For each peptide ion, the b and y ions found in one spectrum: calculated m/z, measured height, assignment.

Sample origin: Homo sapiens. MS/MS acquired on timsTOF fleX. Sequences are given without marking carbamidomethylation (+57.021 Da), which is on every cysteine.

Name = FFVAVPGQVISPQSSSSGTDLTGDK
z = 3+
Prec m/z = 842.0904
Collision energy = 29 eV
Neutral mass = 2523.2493
│ mass/charge │ height │ ion │
│ 465.250 │ 68 │ b4 │
│ 564.318 │ 52 │ b5 │
│ 648.320 │ 39 │ y6 │
│ 690.318 │ 65 │ y14^2 │
│ 733.834 │ 62 │ y15^2 │
│ 790.376 │ 44 │ y16^2 │
│ 806.389 │ 40 │ y8 │
│ 839.910 │ 68 │ y17^2 │
│ 846.451 │ 43 │ b8 │
│ 893.421 │ 11 │ y9 │
│ 945.519 │ 22 │ b9 │
│ 980.453 │ 34 │ y10 │
│ 980.977 │ 45 │ y20^2 │
│ 1058.603 │ 19 │ b10 │
│ 1115.563 │ 100 │ y23^2 │

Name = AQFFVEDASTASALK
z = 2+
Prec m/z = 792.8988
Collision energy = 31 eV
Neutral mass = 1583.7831
│ mass/charge │ height │ ion │
│ 331.234 │ 36 │ y3 │
│ 347.171 │ 97 │ b3 │
│ 418.266 │ 38 │ y4 │
│ 489.303 │ 37 │ y5 │
│ 494.240 │ 100 │ b4 │
│ 590.351 │ 39 │ y6 │
│ 593.308 │ 69 │ b5 │
│ 677.383 │ 46 │ y7 │
│ 722.351 │ 32 │ b6 │
│ 748.420 │ 51 │ y8 │
│ 837.378 │ 36 │ b7 │
│ 863.447 │ 75 │ y9 │
│ 908.415 │ 61 │ b8 │
│ 992.490 │ 59 │ y10 │
│ 1091.558 │ 9 │ y11 │
│ 1238.626 │ 23 │ y12 │
│ 1254.564 │ 34 │ b12 │
│ 1385.695 │ 39 │ y13 │

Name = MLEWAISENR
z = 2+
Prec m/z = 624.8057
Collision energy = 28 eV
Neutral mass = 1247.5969
│ mass/charge │ height │ ion │
│ 374.174 │ 48 │ b3 │
│ 418.204 │ 67 │ y3 │
│ 505.237 │ 70 │ y4 │
│ 560.254 │ 41 │ b4 │
│ 618.321 │ 100 │ y5 │
│ 689.358 │ 29 │ y6 │
│ 875.437 │ 45 │ y7 │
│ 1004.480 │ 42 │ y8 │

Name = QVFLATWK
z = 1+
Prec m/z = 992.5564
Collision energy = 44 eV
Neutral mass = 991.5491
│ mass/charge │ height │ ion │
│ 434.240 │ 76 │ y3 │
│ 505.277 │ 11 │ y4 │
│ 559.324 │ 100 │ b5 │
│ 660.372 │ 60 │ b6 │
│ 765.429 │ 35 │ y6 │
│ 846.451 │ 29 │ b7 │
│ 864.498 │ 48 │ y7 │

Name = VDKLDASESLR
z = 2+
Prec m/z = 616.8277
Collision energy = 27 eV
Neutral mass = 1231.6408
│ mass/charge │ height │ ion │
│ 456.282 │ 86 │ b4 │
│ 571.309 │ 73 │ b5 │
│ 591.310 │ 72 │ y5 │
│ 662.347 │ 63 │ y6 │
│ 729.378 │ 91 │ b7 │
│ 777.374 │ 100 │ y7 │
│ 890.458 │ 35 │ y8 │
│ 945.452 │ 89 │ b9 │
│ 1018.553 │ 66 │ y9 │
│ 1133.580 │ 27 │ y10 │

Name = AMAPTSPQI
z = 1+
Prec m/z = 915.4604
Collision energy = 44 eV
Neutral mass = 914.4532
│ mass/charge │ height │ ion │
│ 357.213 │ 68 │ y3 │
│ 371.175 │ 21 │ b4 │
│ 444.245 │ 4 │ y4 │
│ 559.254 │ 24 │ b6 │
│ 642.346 │ 100 │ y6 │
│ 713.383 │ 29 │ y7 │
│ 784.366 │ 27 │ b8 │
│ 844.423 │ 9 │ y8 │

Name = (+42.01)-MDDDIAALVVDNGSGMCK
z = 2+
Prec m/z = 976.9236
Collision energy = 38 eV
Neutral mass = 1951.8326
│ mass/charge │ height │ ion │
│ 289.085 │ 38 │ b2 │
│ 307.143 │ 31 │ y2 │
│ 495.205 │ 28 │ y4 │
│ 519.139 │ 35 │ b4 │
│ 582.237 │ 18 │ y5 │
│ 632.223 │ 64 │ b5 │
│ 639.259 │ 39 │ y6 │
│ 703.260 │ 59 │ b6 │
│ 753.302 │ 8 │ y7 │
│ 774.297 │ 100 │ b7 │
│ 868.329 │ 21 │ y8 │
│ 887.382 │ 43 │ b8 │
│ 967.397 │ 24 │ y9 │
│ 986.450 │ 40 │ b9 │
│ 1066.466 │ 30 │ y10 │
│ 1085.518 │ 14 │ b10 │
│ 1179.550 │ 34 │ y11 │
│ 1250.587 │ 28 │ y12 │
│ 1321.624 │ 32 │ y13 │

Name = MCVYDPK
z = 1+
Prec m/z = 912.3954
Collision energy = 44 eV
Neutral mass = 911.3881
│ mass/charge │ height │ ion │
│ 292.078 │ 56 │ b2 │
│ 359.193 │ 23 │ y3 │
│ 391.147 │ 70 │ b3 │
│ 554.210 │ 50 │ b4 │
│ 621.324 │ 100 │ y5 │
│ 669.237 │ 45 │ b5 │

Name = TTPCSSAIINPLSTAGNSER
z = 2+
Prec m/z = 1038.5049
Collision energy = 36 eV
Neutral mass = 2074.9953
│ mass/charge │ height │ ion │
│ 633.295 │ 47 │ y6 │
│ 734.343 │ 100 │ y7 │
│ 818.371 │ 85 │ b8 │
│ 931.455 │ 89 │ b9 │
│ 1045.498 │ 81 │ b10 │
│ 1145.555 │ 58 │ y11 │